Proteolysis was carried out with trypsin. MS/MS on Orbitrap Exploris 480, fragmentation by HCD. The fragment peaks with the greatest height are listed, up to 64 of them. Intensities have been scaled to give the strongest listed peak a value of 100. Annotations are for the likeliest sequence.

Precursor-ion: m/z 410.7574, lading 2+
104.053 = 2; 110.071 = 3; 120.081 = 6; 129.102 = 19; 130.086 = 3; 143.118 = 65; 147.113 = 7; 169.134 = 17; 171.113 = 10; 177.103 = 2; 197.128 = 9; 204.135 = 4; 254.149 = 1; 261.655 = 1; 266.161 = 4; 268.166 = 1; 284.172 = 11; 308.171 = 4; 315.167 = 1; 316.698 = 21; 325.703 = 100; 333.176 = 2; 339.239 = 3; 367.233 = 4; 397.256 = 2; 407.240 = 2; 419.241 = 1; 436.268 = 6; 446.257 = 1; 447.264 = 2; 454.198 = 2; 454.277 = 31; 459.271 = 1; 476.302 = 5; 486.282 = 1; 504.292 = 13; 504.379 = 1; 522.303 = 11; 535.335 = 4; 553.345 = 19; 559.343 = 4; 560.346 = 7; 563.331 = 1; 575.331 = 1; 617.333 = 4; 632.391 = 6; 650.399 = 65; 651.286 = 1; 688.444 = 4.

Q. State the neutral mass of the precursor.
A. Neutral mass: 819.500 Da; formula: (m/z − 1.00728) × 2.

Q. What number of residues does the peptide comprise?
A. Residue count: 8.

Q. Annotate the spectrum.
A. y1 +K at 147.113, y2 +H at 284.172, y3 +L at 397.256, y4 +G at 454.277, y5 +V at 553.345, y6 +P at 650.399, y6++ at 325.703, b2 +GI at 171.113, b3 +P at 268.166, b4 +V at 367.233, y1-H2O at 129.102, y1-NH3 at 130.086, y2-H2O at 266.161, y4-H2O at 436.268, a2 at 143.118, a4 at 339.239, internal PV-CO at 169.134, internal PV at 197.128, internal PVG at 254.149, internal GLH at 308.171, internal VGLH at 407.240, internal PVGLH at 504.292, imm H at 110.071

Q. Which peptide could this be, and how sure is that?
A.
1. GIPVGLHK	0.99

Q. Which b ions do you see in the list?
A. b2, b3 and b4.